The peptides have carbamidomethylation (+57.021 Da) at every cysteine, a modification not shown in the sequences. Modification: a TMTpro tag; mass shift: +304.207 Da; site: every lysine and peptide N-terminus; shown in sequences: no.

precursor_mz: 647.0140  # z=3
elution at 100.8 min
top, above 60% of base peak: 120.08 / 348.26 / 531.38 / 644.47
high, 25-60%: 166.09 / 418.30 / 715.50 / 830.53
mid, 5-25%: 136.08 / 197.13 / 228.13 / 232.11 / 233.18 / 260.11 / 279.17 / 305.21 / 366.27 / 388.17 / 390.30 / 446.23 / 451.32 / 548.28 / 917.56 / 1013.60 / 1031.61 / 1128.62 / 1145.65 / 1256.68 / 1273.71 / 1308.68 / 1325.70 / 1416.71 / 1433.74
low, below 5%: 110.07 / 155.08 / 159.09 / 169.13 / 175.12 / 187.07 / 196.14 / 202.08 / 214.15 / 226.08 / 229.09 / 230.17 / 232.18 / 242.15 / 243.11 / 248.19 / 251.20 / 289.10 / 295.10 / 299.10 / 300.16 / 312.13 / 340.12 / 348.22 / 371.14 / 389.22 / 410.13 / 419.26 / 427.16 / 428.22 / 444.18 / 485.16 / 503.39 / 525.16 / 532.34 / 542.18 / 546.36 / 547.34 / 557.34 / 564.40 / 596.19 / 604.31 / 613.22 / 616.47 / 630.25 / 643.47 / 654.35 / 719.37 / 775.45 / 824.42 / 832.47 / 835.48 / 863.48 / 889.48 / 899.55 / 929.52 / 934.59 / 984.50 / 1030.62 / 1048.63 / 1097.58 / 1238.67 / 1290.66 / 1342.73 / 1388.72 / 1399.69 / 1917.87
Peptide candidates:
- ILIADSNNQCVQIF: 0.99
Precursor mass error: -0.2 ppm
Explained intensity: 66%
Bond coverage: 12 of 13
Species: Rattus norvegicus
Neutral mass: 1938.020 Da
Specificity: one end was not made by the enzyme
Ions assigned:
imm F 120.08
y1 166.09
internal AD 187.07
internal SN 202.08
internal QI-CO 214.15
internal VQ 228.13
internal NN 229.09
internal CV-CO 232.11
internal QI 242.15
internal NQ 243.11
internal CV 260.11
y2 279.17
internal QC 289.10
internal IAD 300.16
intact tag 305.21
internal QCV 388.17
y3-H2O 389.22
a1 390.30
b1 418.30
internal SNNQ 444.18
a2 503.39
b2 531.38
a3 616.47
b3 644.47
b4 715.50
b5 830.53
b6-H2O 899.55
b6 917.56
b7-H2O 1013.60
b7 1031.61
b8-NH3 1128.62
b8 1145.65
b9-NH3 1256.68
b9 1273.71
b10-NH3 1416.71
b10 1433.74

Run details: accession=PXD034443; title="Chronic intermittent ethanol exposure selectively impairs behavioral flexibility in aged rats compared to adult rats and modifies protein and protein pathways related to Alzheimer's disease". This one is from Rattus norvegicus. Experimental condition: material: hippocampus; time: aged (70 weeks old at start); tmt mix: ethanol gavage and water gavage rats; fraction: 8. The protease used was trypsin. Tandem mass spectra were obtained on Q Exactive HF.